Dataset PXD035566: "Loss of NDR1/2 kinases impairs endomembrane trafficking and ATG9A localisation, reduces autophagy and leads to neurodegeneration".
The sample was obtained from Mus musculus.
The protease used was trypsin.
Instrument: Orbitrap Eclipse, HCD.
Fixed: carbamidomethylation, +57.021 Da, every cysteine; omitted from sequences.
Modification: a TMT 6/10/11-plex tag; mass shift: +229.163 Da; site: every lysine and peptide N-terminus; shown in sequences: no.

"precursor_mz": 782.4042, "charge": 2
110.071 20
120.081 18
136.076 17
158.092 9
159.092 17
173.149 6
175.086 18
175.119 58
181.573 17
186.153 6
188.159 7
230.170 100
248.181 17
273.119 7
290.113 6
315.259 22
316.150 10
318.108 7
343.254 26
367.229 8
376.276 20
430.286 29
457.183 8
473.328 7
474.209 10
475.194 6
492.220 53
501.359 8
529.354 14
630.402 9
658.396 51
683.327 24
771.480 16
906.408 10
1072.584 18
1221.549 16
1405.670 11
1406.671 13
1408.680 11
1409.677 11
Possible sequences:
#1 LSVEIWDW(+15.99)DR [favoured, 75%]
Neutral mass: 1562.794 Da
Assigned peaks:
110.071 20 [?]
120.081 18 [?]
136.076 17 [?]
158.092 9 [y1-NH3]
159.092 17 [imm(W)]
173.149 6 [?]
175.086 18 [?]
175.119 58 [y1]
181.573 17 [?]
186.153 6 [?]
188.159 7 [?]
230.170 100 [cleaved tag]
248.181 17 [?]
273.119 7 [y2-NH3]
290.113 6 [internal DW(+15.99)-CO]
315.259 22 [a1]
316.150 10 [internal SVE]
318.108 7 [internal DW(+15.99)]
343.254 26 [b1]
367.229 8 [?]
376.276 20 [?]
430.286 29 [b2]
457.183 8 [?]
473.328 7 [?]
474.209 10 [y3-H2O]
475.194 6 [y3-NH3]
492.220 53 [y3]
501.359 8 [a3]
529.354 14 [b3]
630.402 9 [a4]
658.396 51 [b4]
683.327 24 [?]
771.480 16 [b5]
906.408 10 [y6]
1072.584 18 [b7]
1221.549 16 [y9]
1405.670 11 [?]
1406.671 13 [?]
1408.680 11 [?]
1409.677 11 [?]